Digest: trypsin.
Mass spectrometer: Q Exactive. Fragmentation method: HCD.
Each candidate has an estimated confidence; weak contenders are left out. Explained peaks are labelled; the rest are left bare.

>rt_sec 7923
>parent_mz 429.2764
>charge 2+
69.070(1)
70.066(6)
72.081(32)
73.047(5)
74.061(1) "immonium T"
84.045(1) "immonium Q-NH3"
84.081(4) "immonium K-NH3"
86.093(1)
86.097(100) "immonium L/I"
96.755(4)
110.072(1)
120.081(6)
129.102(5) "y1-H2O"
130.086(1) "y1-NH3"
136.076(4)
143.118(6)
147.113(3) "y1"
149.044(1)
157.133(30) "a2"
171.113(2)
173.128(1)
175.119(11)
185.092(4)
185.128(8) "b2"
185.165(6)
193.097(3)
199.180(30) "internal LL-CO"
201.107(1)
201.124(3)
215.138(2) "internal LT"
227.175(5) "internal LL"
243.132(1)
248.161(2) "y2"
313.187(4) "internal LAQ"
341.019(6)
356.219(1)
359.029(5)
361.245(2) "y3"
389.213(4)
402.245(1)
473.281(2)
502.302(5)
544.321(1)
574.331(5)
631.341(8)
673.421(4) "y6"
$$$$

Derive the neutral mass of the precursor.
856.538 Da, calculated as (m/z − 1.00728) × 2.

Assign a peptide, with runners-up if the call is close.
1) ALAQLLTK	good, 95%

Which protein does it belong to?
GST N-terminal domain-containing protein (TRIADDRAFT_22364, B3RSZ6, Trichoplax adhaerens), residues 109 to 116.

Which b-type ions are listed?
b2.